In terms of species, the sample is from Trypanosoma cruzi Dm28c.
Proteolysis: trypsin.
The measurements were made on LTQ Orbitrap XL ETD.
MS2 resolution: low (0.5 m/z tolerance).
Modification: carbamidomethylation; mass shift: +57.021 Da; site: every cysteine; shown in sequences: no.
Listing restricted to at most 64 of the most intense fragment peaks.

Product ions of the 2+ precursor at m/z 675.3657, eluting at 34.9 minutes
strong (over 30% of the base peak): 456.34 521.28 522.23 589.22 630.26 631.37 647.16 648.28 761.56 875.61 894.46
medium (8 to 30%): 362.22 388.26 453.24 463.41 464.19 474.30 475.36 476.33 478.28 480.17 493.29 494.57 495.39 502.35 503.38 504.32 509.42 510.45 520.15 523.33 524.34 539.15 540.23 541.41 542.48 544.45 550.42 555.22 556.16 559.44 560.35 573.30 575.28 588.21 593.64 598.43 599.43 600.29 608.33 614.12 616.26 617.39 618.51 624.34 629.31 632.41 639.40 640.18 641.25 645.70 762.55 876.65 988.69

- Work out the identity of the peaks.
  b3 362.22; y4 456.34; y10^2 559.44; b5 589.22; y7 761.56; y7 isotope 762.55; y8 875.61; y8 isotope 876.65; b8 894.46; y9 988.69

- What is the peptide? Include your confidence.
  TMEINPAHPIVK [0.99]

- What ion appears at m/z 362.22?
  Ion b3 is the peak at m/z 362.22: the first 3 residues (TME), charge 1+.

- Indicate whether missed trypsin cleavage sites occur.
  None were missed.

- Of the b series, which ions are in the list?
  b3, b5 and b8.